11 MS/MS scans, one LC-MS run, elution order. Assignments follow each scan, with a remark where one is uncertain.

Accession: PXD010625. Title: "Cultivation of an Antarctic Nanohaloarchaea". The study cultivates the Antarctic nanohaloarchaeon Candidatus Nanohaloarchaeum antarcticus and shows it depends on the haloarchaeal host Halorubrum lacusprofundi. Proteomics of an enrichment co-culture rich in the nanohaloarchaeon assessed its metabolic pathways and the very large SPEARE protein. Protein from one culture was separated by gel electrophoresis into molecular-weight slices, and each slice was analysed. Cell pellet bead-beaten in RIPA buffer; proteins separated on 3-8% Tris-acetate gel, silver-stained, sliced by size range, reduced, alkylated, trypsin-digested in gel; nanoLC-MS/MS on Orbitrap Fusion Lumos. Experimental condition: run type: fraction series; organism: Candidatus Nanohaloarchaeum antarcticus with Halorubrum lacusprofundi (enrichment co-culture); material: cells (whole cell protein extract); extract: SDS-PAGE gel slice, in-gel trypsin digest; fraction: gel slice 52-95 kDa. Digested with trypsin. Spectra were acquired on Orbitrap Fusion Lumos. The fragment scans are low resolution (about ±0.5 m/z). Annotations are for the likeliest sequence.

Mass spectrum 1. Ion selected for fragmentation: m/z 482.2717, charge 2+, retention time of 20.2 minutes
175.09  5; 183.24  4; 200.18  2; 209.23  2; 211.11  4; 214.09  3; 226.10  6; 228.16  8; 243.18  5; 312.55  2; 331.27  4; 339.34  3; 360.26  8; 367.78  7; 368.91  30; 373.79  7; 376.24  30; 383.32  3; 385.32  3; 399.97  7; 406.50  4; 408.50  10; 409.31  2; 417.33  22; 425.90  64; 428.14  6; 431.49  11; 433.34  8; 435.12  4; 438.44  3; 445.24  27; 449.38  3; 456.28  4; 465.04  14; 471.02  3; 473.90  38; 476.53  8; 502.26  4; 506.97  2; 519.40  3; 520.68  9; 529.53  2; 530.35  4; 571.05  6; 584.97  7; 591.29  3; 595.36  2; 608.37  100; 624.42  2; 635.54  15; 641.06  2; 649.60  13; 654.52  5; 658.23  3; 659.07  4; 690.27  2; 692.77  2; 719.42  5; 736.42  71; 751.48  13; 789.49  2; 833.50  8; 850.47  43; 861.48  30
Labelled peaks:
175.09: y1
331.27: y3
445.24: y4
608.37: y5
736.42: y6
368.91: y6 2+
850.47: y7
425.90: y7 2+
228.16: b2
519.40: b4
690.27: b6
789.49: b7
591.29: y5-NH3
719.42: y6-NH3
833.50: y7-NH3
211.11: b2-NH3
339.34: b3-NH3
502.26: b4-NH3
200.18: a2
Plausible peptides:
1. INKYNGVR (prob. 99%)
Mods: none; Elemental formula: C42H70N14O12; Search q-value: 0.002; Residues whose order the peaks leave open: none

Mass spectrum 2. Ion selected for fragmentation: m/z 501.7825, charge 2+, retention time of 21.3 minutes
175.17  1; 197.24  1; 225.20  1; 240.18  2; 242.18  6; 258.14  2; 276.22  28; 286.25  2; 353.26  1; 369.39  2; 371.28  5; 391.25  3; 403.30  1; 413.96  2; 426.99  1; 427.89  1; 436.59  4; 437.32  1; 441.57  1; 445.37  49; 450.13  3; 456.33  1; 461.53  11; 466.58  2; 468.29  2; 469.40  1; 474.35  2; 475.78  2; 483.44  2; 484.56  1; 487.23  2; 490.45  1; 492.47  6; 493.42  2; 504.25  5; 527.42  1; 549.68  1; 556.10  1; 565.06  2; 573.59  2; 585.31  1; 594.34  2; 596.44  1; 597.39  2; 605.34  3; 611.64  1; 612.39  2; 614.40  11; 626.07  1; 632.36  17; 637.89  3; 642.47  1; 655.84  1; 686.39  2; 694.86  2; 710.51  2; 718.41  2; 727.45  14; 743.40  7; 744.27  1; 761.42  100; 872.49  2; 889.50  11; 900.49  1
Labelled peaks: nothing assigned
Plausible peptides: not identified

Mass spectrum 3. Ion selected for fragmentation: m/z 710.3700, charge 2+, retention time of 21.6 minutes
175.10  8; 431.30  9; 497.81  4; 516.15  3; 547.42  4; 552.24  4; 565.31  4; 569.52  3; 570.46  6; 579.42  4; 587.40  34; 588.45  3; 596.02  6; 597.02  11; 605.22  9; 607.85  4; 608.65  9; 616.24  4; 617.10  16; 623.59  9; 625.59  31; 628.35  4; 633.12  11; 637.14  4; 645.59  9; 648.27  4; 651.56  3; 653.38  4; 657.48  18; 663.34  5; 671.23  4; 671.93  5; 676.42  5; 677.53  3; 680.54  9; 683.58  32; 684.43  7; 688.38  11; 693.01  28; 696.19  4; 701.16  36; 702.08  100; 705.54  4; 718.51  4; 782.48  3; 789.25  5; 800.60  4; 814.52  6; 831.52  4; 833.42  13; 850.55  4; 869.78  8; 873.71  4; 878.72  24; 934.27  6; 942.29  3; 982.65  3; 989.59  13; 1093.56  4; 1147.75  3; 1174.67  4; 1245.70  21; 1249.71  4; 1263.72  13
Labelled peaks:
175.10: y1
587.40: y5
831.52: y7
497.81: y8 2+
597.02: y10 2+
1249.71: y11
625.59: y11 2+
718.51: b7
833.42: b8
1245.70: b12
623.59: b12 2+
570.46: y5-NH3
814.52: y7-NH3
1174.67: y10-H2O
701.16: precursor-H2O 2+
588.45: y5 M+1
Plausible peptides:
1. GIGPTYEDKAGRR (prob. 90%)
Mods: none; Elemental formula: C60H98N20O20; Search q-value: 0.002; Residues whose order the peaks leave open: G1-I2, P4-T5, K9-R12

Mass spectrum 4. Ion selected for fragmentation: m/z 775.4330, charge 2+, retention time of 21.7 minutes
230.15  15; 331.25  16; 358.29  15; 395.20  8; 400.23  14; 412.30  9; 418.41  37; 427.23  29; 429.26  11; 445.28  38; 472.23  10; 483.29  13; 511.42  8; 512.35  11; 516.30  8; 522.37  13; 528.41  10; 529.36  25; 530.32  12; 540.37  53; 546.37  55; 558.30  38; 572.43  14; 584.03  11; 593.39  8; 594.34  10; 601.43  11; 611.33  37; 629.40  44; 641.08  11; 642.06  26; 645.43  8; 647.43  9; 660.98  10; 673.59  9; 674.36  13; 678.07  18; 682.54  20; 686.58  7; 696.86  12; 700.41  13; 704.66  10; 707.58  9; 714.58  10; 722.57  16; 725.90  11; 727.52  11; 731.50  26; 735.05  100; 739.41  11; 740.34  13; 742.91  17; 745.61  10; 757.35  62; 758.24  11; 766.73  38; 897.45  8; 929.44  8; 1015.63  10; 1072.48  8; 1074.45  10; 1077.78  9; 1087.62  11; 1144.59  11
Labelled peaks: nothing assigned
Plausible peptides: unassigned

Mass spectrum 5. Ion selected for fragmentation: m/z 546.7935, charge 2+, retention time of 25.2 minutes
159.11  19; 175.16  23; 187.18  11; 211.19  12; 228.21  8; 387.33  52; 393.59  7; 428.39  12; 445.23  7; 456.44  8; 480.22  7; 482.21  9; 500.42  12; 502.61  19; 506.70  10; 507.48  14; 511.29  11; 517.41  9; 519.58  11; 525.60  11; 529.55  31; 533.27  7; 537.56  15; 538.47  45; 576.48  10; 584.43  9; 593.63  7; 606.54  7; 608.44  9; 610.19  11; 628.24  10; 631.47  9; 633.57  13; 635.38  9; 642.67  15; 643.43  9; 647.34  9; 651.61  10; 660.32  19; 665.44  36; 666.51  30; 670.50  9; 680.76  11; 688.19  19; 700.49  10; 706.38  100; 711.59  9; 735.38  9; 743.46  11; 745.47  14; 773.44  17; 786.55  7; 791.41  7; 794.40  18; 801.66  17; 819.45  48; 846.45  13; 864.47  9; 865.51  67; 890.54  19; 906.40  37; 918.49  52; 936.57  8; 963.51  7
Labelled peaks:
175.16: y1
387.33: y3
665.44: y5
794.40: y6
865.51: y7
511.29: y8 2+
228.21: b2
428.39: b4
706.38: b6
819.45: b7
918.49: b8
211.19: b2-NH3
791.41: a7
890.54: a8
Plausible peptides:
1. ARAEYDLVR (prob. 99%)
Mods: none; Elemental formula: C47H77N15O15; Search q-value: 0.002; Residues whose order the peaks leave open: Y5-D6

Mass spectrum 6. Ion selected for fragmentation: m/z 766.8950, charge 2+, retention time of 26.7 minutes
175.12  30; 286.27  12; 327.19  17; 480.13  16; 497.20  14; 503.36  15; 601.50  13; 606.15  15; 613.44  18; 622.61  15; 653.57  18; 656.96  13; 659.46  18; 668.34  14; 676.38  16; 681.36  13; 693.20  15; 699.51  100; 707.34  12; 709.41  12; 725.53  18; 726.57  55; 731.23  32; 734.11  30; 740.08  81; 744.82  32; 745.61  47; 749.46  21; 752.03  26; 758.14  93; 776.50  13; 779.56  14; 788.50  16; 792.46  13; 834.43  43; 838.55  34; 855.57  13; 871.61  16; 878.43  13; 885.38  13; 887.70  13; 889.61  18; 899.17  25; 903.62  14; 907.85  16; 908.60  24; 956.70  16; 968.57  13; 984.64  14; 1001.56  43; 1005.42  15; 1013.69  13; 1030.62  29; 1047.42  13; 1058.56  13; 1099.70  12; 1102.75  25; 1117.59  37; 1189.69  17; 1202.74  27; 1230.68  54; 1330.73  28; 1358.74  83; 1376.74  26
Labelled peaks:
175.12: y1
503.36: y4
699.51: y6
855.57: y7
327.19: b4
834.43: b8
1030.62: b10
1117.59: b11
1230.68: b12
1358.74: b13
286.27: y2-NH3
838.55: y7-NH3
1189.69: y10-NH3
497.20: b6-H2O
1330.73: a13
758.14: precursor-H2O 2+
Plausible peptides:
1. (-17.03)-QGASSTYRPVSIQR (prob. 85%)
2. something else (prob. 15%)
Mods: cyclisation to pyroglutamate on the N-terminus; Elemental formula: C65H105N21O22; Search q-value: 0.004; Residues whose order the peaks leave open: Q1-S4, S5-Y7, P9-V10

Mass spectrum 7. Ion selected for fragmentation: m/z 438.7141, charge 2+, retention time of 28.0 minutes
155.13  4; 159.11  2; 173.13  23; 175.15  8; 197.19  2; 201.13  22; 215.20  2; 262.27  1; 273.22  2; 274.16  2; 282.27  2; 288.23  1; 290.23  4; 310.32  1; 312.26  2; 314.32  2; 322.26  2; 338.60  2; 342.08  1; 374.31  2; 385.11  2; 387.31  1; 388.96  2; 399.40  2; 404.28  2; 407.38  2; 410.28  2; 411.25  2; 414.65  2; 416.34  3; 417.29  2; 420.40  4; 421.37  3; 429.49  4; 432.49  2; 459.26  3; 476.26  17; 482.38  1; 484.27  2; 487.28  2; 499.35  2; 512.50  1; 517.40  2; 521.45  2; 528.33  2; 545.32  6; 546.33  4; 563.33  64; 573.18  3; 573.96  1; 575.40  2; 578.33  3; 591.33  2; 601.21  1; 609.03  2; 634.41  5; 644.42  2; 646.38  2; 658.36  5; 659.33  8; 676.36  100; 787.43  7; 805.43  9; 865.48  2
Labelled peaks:
175.15: y1
290.23: y2
476.26: y3
563.33: y4
282.27: y4 2+
676.36: y5
805.43: y6
201.13: b2
314.32: b3
459.26: y3-NH3
545.32: y4-H2O
658.36: y5-H2O
659.33: y5-NH3
787.43: y6-H2O
173.13: a2
159.11: immonium W
Plausible peptides:
1. AELSWDR (prob. 95%)
Mods: none; Elemental formula: C38H57N11O13; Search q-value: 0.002; Residues whose order the peaks leave open: none

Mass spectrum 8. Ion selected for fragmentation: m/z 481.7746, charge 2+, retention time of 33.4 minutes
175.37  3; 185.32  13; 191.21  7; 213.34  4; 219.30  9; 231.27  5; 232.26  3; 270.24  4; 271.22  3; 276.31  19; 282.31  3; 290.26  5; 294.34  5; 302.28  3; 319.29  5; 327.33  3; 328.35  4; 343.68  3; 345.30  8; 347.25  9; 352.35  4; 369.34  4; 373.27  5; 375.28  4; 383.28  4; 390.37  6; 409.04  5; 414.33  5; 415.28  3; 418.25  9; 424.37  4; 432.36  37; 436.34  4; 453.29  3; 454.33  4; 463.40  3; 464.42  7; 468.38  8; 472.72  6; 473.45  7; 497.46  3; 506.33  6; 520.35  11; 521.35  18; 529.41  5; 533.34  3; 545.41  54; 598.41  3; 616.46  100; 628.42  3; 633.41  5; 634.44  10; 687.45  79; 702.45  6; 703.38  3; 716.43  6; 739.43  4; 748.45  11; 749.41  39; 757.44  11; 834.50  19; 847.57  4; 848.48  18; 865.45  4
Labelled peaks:
232.26: y2
345.30: y3
432.36: y4
545.41: y5
616.46: y6
687.45: y7
834.50: y8
276.31: b3
347.25: b4
418.25: b5
327.33: y3-H2O
328.35: y3-NH3
414.33: y4-H2O
598.41: y6-H2O
319.29: a4
Plausible peptides:
1. GAFAALSLGR (prob. 99%)
Mods: none; Elemental formula: C43H71N13O12; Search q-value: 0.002; Residues whose order the peaks leave open: G1-A2, G9-R10

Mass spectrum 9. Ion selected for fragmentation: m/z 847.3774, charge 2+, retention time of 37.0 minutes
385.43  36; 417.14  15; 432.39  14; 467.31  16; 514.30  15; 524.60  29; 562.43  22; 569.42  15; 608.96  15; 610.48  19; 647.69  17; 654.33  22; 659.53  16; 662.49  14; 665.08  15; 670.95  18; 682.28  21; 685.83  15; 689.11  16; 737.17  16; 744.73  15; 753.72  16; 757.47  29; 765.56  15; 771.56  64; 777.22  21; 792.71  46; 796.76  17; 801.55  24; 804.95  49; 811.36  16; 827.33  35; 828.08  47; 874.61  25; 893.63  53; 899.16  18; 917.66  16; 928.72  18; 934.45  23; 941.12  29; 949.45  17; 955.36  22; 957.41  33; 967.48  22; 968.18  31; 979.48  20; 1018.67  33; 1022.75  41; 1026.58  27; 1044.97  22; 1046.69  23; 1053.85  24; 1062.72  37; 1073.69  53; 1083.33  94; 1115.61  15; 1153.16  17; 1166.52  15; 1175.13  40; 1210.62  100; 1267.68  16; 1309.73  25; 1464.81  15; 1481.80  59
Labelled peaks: nothing assigned
Plausible peptides: not identified

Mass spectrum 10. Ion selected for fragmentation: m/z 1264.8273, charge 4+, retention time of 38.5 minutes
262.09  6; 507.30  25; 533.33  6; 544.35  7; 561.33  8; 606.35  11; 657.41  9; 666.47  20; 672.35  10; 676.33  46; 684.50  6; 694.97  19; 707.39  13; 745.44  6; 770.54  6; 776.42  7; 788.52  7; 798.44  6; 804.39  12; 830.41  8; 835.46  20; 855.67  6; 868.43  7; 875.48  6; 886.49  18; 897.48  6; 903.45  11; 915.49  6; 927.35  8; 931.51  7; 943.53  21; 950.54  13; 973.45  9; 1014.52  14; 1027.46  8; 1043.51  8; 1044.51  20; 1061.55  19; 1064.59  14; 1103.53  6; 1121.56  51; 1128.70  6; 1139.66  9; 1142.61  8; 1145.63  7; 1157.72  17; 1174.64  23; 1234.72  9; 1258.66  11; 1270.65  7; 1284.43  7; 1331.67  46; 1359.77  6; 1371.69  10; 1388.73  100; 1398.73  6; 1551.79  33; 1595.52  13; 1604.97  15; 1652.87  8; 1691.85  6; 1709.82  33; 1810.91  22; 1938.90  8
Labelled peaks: nothing assigned
Plausible peptides: unknown

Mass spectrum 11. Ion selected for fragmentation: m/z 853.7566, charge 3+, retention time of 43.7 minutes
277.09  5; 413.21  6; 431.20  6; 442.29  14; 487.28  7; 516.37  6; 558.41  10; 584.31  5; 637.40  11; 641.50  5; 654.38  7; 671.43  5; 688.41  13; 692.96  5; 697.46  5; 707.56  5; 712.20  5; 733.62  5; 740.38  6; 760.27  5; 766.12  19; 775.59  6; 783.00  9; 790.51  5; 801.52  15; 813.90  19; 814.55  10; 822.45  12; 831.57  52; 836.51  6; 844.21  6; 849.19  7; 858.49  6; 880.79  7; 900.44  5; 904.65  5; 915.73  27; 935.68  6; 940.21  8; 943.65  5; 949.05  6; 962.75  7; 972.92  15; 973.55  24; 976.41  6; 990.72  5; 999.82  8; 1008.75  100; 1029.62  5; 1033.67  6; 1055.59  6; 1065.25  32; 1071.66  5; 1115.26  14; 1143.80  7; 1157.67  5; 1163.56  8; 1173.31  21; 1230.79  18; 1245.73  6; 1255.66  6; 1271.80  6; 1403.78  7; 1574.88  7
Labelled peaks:
442.29: y4
654.38: y6
766.12: y13 2+
915.73: y16 2+
972.92: y17 2+
1008.75: y18 2+
1065.25: y19 2+
1173.31: y21 2+
1230.79: y22 2+
431.20: b4
801.52: b8
1029.62: b10
1574.88: b14
637.40: y6-NH3
814.55: y14-H2O 2+
413.21: b4-H2O
Plausible peptides:
1. VDDTIADAIDFLRETTEPDGLPR (prob. 99%)
Mods: none; Elemental formula: C110H175N29O41; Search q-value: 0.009; Residues whose order the peaks leave open: D3-T4, I9-D10, F11-E14, T15-E17, P18-D19, G20-R23